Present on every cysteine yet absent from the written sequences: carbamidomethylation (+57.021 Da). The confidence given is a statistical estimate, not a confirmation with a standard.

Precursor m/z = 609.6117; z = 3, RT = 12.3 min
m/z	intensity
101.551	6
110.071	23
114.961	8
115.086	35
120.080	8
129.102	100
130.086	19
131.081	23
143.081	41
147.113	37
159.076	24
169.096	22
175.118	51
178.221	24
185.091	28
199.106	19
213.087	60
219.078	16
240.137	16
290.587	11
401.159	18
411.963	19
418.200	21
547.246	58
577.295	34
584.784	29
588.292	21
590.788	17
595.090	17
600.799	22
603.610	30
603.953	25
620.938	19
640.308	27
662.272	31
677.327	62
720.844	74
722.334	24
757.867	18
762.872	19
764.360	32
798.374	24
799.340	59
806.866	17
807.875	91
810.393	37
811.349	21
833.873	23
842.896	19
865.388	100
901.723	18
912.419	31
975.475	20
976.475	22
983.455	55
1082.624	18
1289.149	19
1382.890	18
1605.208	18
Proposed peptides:
* PDSSSGQGKALHDEGADR [near certain]
Mods: none | Chemical formula: C72H115N25O31 | Precursor mass error: -3.2 ppm | Cleavages seen: 12 of 17 | Observed mass: 1825.813 Da | Order not fixed by the main ion series: G6-Q7, G8-K9, L11-H12, G15-D17
Assigned peaks: y1 = 175.118; y4 = 418.200; y5 = 547.246; y6 = 662.272; y8 = 912.419; y9 = 983.455; y11^2 = 584.784; y13^2 = 677.327; y14^2 = 720.844; y15^2 = 764.360; y16^2 = 807.875; y17^2 = 865.388; b2 = 213.087; y12-NH3^2 = 640.308; a2 = 185.091; precursor-H2O^3 = 603.610; imm. H = 110.071

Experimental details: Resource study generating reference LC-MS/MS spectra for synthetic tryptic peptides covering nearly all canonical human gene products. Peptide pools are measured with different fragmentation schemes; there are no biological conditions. The sample: run type: standard. Fragmentation | HCD. The sample consists of synthetic peptides.